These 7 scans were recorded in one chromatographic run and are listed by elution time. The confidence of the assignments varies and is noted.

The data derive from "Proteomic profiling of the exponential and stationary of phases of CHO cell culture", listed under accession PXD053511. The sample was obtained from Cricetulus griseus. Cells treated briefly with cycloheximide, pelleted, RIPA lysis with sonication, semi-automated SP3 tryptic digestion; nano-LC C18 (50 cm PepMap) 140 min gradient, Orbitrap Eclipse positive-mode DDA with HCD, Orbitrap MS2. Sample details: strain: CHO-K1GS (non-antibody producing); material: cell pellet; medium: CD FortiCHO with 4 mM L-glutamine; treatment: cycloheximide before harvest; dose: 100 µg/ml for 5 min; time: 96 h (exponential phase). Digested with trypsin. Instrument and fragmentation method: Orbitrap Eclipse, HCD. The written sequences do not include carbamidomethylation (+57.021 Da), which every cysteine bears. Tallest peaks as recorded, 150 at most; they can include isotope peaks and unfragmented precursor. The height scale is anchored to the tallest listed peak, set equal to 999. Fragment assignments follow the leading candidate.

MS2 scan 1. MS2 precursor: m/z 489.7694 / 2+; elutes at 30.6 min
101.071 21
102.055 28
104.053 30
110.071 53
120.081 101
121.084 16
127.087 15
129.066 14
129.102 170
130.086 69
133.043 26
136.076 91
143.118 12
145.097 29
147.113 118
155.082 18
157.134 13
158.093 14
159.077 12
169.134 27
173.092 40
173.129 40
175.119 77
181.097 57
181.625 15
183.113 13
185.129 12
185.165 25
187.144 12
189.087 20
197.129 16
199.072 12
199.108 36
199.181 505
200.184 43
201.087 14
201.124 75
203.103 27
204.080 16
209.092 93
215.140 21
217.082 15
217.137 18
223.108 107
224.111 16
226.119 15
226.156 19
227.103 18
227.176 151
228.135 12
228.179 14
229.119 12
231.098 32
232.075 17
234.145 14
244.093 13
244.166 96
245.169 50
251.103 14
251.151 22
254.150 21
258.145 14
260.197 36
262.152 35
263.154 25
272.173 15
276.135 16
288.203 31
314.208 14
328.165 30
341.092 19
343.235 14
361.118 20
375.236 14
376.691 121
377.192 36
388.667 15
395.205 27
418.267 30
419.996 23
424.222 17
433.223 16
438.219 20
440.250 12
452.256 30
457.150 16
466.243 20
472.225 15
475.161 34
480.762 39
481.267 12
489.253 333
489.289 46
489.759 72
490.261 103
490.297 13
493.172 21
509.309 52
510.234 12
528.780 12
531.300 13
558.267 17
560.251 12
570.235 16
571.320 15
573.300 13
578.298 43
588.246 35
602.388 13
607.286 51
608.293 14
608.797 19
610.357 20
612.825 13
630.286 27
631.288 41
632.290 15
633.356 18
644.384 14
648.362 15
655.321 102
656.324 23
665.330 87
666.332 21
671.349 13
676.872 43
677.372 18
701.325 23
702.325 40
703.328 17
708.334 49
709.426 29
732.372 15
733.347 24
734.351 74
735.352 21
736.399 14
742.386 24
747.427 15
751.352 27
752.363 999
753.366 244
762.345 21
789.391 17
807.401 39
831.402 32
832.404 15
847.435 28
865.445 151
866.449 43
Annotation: 147.113 = y(1), 260.197 = y(2), 418.267 = y(4), 578.298 = y(5), 665.330 = y(6), 752.363 = y(7), 865.445 = y(8), 433.223 = y(8)^2, 227.176 = b(2), 314.208 = b(3), 129.102 = y(1)-H2O, 130.086 = y(1)-NH3, 343.235 = y(3)-H2O, 201.124 = y(4)-NH3^2, 734.351 = y(7)-H2O, 847.435 = y(8)-H2O, 424.222 = y(8)-H2O^2, 701.325 = b(7)-H2O, 199.181 = a(2), 480.762 = prec-H2O^2, 159.077 = GT internal, 187.144 = TI-CO internal, 197.129 = TI-H2O internal, 215.140 = TI internal, 133.043 = C(cam) immonium, 200.184 = a(2)+i, 228.179 = b(2)+i, 481.267 = prec-H2O^2+i, 666.332 = y(6)+i, 735.352 = y(7)-H2O+i, 753.366 = y(7)+i, 866.449 = y(8)+i
Rank 1: LLSSCGTIK
Conf.: very strong, 99%
Could also be: -
Modifications: only the fixed ones
Error: +2.7 ppm
Precursor neutral mass: 977.524 Da

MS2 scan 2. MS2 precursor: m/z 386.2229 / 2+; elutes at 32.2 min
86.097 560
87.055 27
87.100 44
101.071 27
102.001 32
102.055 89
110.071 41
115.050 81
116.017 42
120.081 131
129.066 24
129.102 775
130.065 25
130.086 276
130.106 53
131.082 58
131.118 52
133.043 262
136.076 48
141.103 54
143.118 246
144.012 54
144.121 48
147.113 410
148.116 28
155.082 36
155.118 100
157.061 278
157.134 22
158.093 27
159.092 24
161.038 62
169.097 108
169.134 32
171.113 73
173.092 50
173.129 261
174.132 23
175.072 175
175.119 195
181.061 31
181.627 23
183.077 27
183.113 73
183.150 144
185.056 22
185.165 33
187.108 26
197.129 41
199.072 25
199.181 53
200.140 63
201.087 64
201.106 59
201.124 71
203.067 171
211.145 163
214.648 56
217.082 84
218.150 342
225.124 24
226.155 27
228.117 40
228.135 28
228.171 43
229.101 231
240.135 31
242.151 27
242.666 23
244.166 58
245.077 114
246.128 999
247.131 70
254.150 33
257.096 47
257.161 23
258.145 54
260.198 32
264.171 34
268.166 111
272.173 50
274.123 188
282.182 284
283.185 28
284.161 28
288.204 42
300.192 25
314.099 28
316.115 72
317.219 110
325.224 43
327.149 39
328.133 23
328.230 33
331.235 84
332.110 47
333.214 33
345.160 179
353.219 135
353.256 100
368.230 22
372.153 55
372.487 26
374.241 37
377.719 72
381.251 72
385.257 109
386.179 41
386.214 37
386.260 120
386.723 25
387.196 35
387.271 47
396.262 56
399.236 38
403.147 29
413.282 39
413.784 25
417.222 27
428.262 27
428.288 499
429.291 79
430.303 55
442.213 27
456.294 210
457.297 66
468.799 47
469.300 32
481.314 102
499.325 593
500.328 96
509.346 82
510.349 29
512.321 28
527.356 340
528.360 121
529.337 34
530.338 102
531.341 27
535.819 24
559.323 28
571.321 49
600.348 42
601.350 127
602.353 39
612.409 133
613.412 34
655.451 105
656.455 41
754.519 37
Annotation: 175.119 = y(1), 272.173 = y(2), 456.294 = y(4), 571.321 = y(5), 201.124 = b(2), 158.093 = y(1)-NH3, 368.230 = y(3)-NH3, 183.113 = b(2)-H2O, 173.129 = a(2), 86.097 = L/I immonium, 87.100 = L/I immonium+i, 174.132 = a(2)+i, 457.297 = y(4)+i
Rank 1: SLDALPR
Conf.: weak, 55%
Could also be: QTNPALK - very weak, 5%; something unlisted - weak, 40%
More than one sequence is compatible with the scan.
Precursor neutral mass: 770.431 Da
Probably co-isolated: SDEAVKPLGIK, 3+, precursor 386.23. Ions: 147.113 = y(1), 203.067 = b(2), 260.198 = y(2), 317.219 = y(3), 332.110 = b(3), 403.147 = b(4), 430.303 = y(4), 527.356 = y(5), 655.451 = y(6), 754.519 = y(7)

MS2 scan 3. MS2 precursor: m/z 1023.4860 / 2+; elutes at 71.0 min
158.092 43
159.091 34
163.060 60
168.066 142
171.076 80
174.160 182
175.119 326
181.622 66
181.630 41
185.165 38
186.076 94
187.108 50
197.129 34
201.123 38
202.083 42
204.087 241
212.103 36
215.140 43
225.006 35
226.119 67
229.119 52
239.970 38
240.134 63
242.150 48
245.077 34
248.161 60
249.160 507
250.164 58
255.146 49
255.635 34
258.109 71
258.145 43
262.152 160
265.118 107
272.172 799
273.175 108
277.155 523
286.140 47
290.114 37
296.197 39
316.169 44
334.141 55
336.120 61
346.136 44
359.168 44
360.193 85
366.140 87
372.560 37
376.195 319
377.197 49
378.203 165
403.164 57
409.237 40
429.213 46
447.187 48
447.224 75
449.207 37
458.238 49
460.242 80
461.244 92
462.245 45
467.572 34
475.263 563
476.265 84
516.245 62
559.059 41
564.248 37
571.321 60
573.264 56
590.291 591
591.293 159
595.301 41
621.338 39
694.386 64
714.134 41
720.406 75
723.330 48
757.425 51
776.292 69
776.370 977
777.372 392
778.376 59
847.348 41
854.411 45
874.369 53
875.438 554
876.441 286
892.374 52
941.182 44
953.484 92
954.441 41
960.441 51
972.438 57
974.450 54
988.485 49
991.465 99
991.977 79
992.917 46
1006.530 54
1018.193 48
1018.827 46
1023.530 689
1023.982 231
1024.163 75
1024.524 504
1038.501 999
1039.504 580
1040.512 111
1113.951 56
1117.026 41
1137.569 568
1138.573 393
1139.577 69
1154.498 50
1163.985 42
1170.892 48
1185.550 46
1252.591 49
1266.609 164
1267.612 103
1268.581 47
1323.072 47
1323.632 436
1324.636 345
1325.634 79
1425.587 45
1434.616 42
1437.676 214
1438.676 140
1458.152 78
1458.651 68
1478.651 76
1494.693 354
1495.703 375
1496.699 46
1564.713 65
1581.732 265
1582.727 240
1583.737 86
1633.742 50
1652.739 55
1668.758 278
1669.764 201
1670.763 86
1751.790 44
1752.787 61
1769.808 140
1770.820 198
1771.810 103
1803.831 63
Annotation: 175.119 = y(1), 262.152 = y(2), 376.195 = y(3), 475.263 = y(4), 590.291 = y(5), 776.370 = y(6), 875.438 = y(7), 1038.501 = y(8), 1137.569 = y(9), 1266.609 = y(10), 1323.632 = y(11), 1437.676 = y(12), 1494.693 = y(13), 1581.732 = y(14), 1668.758 = y(15), 1769.808 = y(16), 277.155 = b(2), 378.203 = b(3), 723.330 = b(7), 158.092 = y(1)-NH3, 359.168 = y(3)-NH3, 458.238 = y(4)-NH3, 573.264 = y(5)-NH3, 1564.713 = y(14)-NH3, 1751.790 = y(16)-H2O, 1752.787 = y(16)-NH3, 360.193 = b(3)-H2O, 447.224 = b(4)-H2O, 892.374 = b(9)-NH3, 1154.498 = b(11)-NH3, 1252.591 = b(12)-H2O, 249.160 = a(2), 201.123 = EV-CO internal, 202.083 = NS internal, 229.119 = EV internal, 265.118 = YT internal, 286.140 = GEV internal, 346.136 = SSGN internal, 564.248 = YVWD internal, 159.091 = W immonium, 250.164 = a(2)+i, 377.197 = y(3)+i, 476.265 = y(4)+i, 591.293 = y(5)+i, 777.372 = y(6)+i, 778.376 = y(6)+2i, 876.441 = y(7)+i, 1039.504 = y(8)+i, 1040.512 = y(8)+2i, 1138.573 = y(9)+i, 1139.577 = y(9)+2i, 1267.612 = y(10)+i, 1324.636 = y(11)+i, 1325.634 = y(11)+2i, 1438.676 = y(12)+i, 1495.703 = y(13)+i, 1496.699 = y(13)+2i, 1582.727 = y(14)+i, 1583.737 = y(14)+2i, 1669.764 = y(15)+i, 1670.763 = y(15)+2i, 1770.820 = y(16)+i, 1771.810 = y(16)+2i
Rank 1: IYTSSGNGEVYVWDVNSR
Conf.: very strong, 99%
Could also be: -
Modifications: none
Error: +4.1 ppm
Precursor neutral mass: 2044.957 Da

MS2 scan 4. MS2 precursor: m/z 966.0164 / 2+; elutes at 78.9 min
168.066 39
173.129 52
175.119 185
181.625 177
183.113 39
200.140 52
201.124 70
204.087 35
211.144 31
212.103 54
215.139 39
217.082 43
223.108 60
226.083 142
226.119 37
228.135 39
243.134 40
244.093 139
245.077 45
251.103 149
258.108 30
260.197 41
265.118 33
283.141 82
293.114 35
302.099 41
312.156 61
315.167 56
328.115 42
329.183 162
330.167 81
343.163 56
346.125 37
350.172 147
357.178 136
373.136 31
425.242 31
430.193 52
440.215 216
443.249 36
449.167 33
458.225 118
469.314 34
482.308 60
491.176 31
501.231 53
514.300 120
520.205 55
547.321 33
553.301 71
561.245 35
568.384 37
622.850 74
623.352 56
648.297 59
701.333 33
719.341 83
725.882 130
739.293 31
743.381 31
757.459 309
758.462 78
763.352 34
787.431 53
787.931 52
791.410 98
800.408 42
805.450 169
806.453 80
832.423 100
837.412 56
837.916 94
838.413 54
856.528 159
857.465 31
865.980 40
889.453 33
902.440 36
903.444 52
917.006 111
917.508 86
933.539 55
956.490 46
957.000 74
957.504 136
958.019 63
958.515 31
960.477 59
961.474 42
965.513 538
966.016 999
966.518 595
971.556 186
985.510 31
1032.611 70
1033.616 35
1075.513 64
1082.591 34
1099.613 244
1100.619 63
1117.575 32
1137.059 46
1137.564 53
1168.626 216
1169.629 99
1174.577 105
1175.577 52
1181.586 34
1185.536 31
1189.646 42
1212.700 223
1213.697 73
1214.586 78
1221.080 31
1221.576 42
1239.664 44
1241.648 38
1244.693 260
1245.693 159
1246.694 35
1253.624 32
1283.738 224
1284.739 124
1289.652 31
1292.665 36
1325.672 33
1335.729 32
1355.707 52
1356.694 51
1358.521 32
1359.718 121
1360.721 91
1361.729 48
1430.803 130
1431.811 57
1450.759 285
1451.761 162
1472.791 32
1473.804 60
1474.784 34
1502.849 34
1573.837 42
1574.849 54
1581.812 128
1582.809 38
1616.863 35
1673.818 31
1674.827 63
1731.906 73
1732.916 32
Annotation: 175.119 = y(1), 547.321 = y(5), 757.459 = y(7), 856.528 = y(8), 971.556 = y(9), 1099.613 = y(10), 1212.700 = y(11), 1283.738 = y(12), 1430.803 = y(13), 1616.863 = y(15), 1731.906 = y(16), 200.140 = b(2), 315.167 = b(3), 430.193 = b(4), 501.231 = b(5), 648.297 = b(6), 719.341 = b(7), 832.423 = b(8), 960.477 = b(9), 1075.513 = b(10), 1174.577 = b(11), 1082.591 = y(10)-NH3, 183.113 = b(2)-NH3, 701.333 = b(7)-H2O, 1253.624 = b(12)-H2O, 957.504 = prec-NH3^2, 966.016 = prec^2, 302.099 = DDA internal, 312.156 = DVP internal, 343.163 = QDV internal, 357.178 = LQD internal, 425.242 = DVPL internal, 440.215 = QDVP internal, 449.167 = DDAF internal, 758.462 = y(7)+i, 961.474 = b(9)+i, 966.518 = prec^2+i, 1100.619 = y(10)+i, 1175.577 = b(11)+i, 1213.697 = y(11)+i, 1284.739 = y(12)+i, 1431.811 = y(13)+i, 1732.916 = y(16)+i
Rank 1: AKDDAFALQDVPLSSVVR
Conf.: very strong, 99%
Could also be: -
Modifications: none
Error: +1.2 ppm
Precursor neutral mass: 1930.018 Da
Probably co-isolated: SYVMPNAPVDETIPLER, 2+, precursor 965.98. Ions: 251.103 = b(2), 350.172 = b(3), 514.300 = y(4), 1168.626 = y(10), 1239.664 = y(11), 1450.759 = y(13)

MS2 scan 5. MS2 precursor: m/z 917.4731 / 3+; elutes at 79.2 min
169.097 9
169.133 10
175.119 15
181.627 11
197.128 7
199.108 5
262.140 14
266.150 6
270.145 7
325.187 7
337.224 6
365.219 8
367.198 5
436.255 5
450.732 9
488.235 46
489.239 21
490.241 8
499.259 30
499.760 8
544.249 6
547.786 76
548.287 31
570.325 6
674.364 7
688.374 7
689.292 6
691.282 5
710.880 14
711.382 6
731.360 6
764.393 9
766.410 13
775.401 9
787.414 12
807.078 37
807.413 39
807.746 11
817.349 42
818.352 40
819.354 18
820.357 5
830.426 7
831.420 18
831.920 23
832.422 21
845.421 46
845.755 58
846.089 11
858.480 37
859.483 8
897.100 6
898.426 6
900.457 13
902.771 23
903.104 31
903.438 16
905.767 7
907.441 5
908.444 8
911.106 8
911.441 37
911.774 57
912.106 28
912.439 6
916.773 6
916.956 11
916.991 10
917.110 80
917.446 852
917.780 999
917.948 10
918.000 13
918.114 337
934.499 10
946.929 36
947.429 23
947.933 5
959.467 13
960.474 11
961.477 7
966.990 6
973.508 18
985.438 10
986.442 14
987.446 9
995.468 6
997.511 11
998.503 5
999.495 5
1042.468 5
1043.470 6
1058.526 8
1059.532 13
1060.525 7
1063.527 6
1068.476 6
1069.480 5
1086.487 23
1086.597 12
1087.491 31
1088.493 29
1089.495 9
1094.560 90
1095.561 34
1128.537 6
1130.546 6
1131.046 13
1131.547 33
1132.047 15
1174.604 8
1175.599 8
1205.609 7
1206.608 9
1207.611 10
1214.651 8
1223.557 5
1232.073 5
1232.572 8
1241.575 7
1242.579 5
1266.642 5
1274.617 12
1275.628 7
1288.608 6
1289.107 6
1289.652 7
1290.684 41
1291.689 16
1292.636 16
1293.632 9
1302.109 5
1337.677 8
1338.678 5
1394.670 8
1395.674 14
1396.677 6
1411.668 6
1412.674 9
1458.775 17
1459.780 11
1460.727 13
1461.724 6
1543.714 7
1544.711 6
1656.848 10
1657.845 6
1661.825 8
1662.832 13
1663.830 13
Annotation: 175.119 = y(1), 674.364 = y(6), 900.457 = y(8), 450.732 = y(8)^2, 997.511 = y(9), 499.259 = y(9)^2, 1094.560 = y(10), 547.786 = y(10)^2, 1290.684 = y(12), 1458.775 = y(14), 197.128 = b(2), 766.410 = b(8), 934.499 = b(10), 1292.636 = b(13), 1460.727 = b(15), 1656.848 = b(17), 1274.617 = b(13)-H2O, 169.133 = a(2), 266.150 = PAP internal, 270.145 = TPA internal, 365.219 = PAPV internal, 367.198 = PTPA internal, 436.255 = PPLQ internal, 499.760 = y(9)^2+i, 548.287 = y(10)^2+i, 1095.561 = y(10)+i, 1275.628 = b(13)-H2O+i, 1291.689 = y(12)+i, 1293.632 = b(13)+i, 1459.780 = y(14)+i, 1461.724 = b(15)+i, 1657.845 = b(17)+i
Rank 1: VPPLQSSGPACPTPAPVPPPEAPSPFR
Conf.: strong, 90%
Could also be: -
Modifications: only the fixed ones
Error: +2.8 ppm
Precursor neutral mass: 2749.397 Da

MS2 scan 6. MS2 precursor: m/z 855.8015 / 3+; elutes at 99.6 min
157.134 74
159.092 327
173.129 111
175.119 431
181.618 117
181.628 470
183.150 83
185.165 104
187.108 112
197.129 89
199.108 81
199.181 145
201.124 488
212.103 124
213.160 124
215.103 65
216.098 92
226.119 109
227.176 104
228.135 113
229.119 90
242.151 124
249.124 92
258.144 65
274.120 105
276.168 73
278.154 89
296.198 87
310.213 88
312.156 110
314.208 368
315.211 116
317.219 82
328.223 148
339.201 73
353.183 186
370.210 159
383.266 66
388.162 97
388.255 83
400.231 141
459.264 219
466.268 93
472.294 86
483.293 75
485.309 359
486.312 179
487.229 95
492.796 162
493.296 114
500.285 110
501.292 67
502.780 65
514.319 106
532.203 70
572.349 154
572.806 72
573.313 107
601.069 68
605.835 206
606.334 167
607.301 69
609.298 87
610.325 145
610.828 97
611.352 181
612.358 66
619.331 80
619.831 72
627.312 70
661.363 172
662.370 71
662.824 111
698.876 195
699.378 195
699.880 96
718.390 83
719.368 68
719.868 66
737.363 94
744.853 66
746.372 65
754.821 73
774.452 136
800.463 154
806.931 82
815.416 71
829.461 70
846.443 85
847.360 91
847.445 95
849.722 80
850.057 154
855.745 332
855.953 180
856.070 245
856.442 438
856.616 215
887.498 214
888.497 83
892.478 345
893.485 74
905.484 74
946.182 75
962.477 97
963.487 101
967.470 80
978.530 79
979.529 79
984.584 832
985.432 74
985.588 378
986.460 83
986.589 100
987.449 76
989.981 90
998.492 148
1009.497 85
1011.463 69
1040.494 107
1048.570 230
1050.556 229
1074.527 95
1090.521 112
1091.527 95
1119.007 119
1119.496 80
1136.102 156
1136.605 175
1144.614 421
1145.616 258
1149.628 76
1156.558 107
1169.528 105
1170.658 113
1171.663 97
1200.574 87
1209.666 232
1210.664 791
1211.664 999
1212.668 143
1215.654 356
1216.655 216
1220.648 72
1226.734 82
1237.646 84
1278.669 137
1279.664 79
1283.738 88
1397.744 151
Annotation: 175.119 = y(1), 276.168 = y(2), 661.363 = y(6), 774.452 = y(7), 984.584 = y(9), 492.796 = y(9)^2, 1144.614 = y(10), 572.806 = y(10)^2, 1215.654 = y(11), 242.151 = b(2), 370.210 = b(3), 483.293 = b(4), 611.352 = b(5), 1237.646 = b(11), 1210.664 = y(22)-NH3^2, 353.183 = b(3)-NH3, 466.268 = b(4)-NH3, 905.484 = b(8)-H2O, 339.201 = IQP internal, 627.312 = PNTVNT internal, 493.296 = y(9)^2+i, 612.358 = b(5)+i, 662.370 = y(6)+i, 985.588 = y(9)+i, 986.589 = y(9)+2i, 1145.616 = y(10)+i, 1216.655 = y(11)+i
Rank 1: QIQIQPNTVNTLACPLLSNLATR
Conf.: very strong, 99%
Could also be: -
Modifications: only the fixed ones
Error: +3.2 ppm
Precursor neutral mass: 2564.383 Da
Probably co-isolated: TVLWPNGLSLDIPAGR, 2+, precursor 854.98. Ions: 201.124 = b(2), 314.208 = b(3), 400.231 = y(4), 500.285 = b(4), 1209.666 = y(12)

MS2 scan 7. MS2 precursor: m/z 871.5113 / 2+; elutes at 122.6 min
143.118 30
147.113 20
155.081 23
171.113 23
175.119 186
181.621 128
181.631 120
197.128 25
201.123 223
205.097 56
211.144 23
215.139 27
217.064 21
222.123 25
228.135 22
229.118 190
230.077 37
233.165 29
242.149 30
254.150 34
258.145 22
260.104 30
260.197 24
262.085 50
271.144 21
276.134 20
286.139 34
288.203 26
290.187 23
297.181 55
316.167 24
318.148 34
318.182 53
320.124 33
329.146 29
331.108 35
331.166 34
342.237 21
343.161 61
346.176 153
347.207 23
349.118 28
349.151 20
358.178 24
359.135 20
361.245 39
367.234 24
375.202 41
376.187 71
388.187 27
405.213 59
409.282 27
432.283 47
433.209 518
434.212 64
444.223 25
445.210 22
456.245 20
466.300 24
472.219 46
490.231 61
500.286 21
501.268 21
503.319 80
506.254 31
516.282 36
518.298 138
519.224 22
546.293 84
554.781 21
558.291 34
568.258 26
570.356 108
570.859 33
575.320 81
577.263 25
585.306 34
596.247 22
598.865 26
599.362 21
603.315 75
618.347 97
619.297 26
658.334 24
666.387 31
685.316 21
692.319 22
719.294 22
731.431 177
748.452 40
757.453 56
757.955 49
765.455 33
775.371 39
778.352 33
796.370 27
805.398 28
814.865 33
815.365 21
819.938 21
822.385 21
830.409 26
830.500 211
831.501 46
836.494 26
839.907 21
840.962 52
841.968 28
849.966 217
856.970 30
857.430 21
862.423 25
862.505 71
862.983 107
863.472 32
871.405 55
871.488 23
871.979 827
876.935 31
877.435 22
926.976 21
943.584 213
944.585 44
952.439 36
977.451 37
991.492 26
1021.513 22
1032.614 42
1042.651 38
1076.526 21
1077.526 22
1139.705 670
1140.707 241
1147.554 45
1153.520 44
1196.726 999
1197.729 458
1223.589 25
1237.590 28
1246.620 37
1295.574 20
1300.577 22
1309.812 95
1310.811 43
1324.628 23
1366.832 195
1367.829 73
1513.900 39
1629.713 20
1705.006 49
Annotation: 147.113 = y(1), 260.197 = y(2), 361.245 = y(3), 432.283 = y(4), 503.319 = y(5), 618.347 = y(6), 731.431 = y(7), 830.500 = y(8), 943.584 = y(9), 1042.651 = y(10), 1139.705 = y(11), 570.356 = y(11)^2, 1196.726 = y(12), 598.865 = y(12)^2, 1309.812 = y(13), 1366.832 = y(14), 1513.900 = y(15), 757.453 = y(15)^2, 229.118 = b(2), 376.187 = b(3), 433.209 = b(4), 546.293 = b(5), 603.315 = b(6), 748.452 = y(15)-H2O^2, 358.178 = b(3)-H2O, 585.306 = b(6)-H2O, 201.123 = a(2), 405.213 = a(4), 518.298 = a(5), 575.320 = a(6), 862.505 = prec-H2O^2, 143.118 = GL-CO internal, 155.081 = GP internal, 171.113 = GL internal, 197.128 = PV internal, 205.097 = FG internal, 215.139 = TL internal, 228.135 = GLG internal, 254.150 = GPV internal, 318.182 = IFG internal, 367.234 = LGPV internal, 375.202 = FGLG internal, 409.282 = PVLV internal, 434.212 = b(4)+i, 570.859 = y(11)^2+i, 599.362 = y(12)^2+i, 757.955 = y(15)^2+i, 831.501 = y(8)+i, 944.585 = y(9)+i, 1140.707 = y(11)+i, 1197.729 = y(12)+i, 1310.811 = y(13)+i, 1367.829 = y(14)+i
Rank 1: DIFGLGPVLVLDAATLK
Conf.: very strong, 99%
Could also be: -
Modifications: none
Error: +3.1 ppm
Precursor neutral mass: 1741.008 Da